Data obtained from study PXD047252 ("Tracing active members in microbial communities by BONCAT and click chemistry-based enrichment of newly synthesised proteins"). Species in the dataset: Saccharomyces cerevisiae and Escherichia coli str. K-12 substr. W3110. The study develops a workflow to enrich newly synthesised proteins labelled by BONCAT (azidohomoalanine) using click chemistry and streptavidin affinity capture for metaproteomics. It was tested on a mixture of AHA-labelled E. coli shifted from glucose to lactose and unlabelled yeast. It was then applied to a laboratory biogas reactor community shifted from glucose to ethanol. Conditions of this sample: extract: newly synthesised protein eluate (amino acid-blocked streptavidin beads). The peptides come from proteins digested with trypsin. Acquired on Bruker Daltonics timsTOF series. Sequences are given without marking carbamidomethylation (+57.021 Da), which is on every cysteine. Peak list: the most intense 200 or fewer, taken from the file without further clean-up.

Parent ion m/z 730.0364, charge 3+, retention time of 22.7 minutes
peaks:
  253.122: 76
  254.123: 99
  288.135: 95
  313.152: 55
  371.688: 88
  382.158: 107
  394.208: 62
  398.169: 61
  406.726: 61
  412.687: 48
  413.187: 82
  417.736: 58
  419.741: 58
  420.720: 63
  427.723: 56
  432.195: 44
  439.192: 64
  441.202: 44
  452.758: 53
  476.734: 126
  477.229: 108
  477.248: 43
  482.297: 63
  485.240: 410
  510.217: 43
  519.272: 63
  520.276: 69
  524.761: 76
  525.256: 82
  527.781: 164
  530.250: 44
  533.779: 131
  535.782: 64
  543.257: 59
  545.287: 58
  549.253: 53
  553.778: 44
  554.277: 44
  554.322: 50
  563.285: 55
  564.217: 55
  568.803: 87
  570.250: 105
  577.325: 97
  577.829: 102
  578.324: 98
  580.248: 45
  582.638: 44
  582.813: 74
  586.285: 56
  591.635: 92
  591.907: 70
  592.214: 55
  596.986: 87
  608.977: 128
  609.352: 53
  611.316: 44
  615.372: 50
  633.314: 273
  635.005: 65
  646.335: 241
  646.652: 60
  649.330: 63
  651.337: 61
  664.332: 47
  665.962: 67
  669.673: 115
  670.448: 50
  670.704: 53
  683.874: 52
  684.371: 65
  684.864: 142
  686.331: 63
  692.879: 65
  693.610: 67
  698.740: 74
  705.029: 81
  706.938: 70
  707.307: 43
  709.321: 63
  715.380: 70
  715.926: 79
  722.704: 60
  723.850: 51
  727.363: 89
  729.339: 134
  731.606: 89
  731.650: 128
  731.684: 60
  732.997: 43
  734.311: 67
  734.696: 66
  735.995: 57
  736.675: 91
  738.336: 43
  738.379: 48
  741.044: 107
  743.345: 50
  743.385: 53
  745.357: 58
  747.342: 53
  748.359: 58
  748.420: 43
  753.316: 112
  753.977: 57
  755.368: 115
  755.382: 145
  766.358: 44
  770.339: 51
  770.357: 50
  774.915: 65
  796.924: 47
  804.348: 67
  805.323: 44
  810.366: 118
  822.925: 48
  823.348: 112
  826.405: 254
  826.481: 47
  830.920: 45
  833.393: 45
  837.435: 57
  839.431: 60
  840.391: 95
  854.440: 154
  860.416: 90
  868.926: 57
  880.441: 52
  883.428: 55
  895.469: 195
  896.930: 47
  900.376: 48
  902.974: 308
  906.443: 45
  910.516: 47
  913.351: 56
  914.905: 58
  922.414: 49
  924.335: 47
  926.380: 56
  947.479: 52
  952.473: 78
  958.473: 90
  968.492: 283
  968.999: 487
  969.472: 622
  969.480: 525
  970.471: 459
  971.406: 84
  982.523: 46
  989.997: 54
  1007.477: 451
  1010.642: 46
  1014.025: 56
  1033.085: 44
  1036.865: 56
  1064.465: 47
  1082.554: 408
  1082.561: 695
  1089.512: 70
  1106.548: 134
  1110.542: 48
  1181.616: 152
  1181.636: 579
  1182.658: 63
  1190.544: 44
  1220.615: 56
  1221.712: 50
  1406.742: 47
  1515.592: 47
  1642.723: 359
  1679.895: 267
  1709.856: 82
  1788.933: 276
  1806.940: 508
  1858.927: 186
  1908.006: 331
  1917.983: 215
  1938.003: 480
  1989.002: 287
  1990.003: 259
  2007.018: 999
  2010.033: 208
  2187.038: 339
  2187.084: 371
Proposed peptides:
1. AKKPDNWEIVGKPQSQEAY	0.90
Mass error: -4.0 ppm
Backbone bonds with an ion: 10 of 18
Protein match: Glutamate/aspartate import solute-binding protein (gltI, P37902)
Taxon: Escherichia coli
Neutral mass: 2187.087 Da
Termini: one end was not made by the enzyme
Residues whose order the peaks leave open: A1-K2, K3-W7, G11-K12, P13-S15
What each peak is: y2 = 253.122; int. PQS = 313.152; y3 = 382.158; b7(2+) = 420.720; b8-17(2+) = 476.734; b8(2+) = 485.240; y4 = 510.217; int. NWEI = 543.257; y10(2+) = 553.778; y10(2+) iso1 = 554.277; int. PQSQE = 570.250; b10-17(2+) = 582.813; b11-17(2+) = 611.316; b12(2+) = 683.874; b12(2+) iso1 = 684.371; y6-18 = 707.307; y7-18 = 804.348; y7-17 = 805.323; b16-17(2+) = 895.469; y16-17(2+) = 922.414; b17(2+) = 968.492; b17(2+) iso1 = 968.999; b8 = 969.480; y9 = 1007.477; b9 = 1082.561; y10-17 = 1089.512; y10 = 1106.548; b10 = 1181.636; b16-18 = 1788.933; b16 = 1806.940; b17-18 = 1917.983; y17 = 1989.002; y17 iso1 = 1990.003; b18 = 2007.018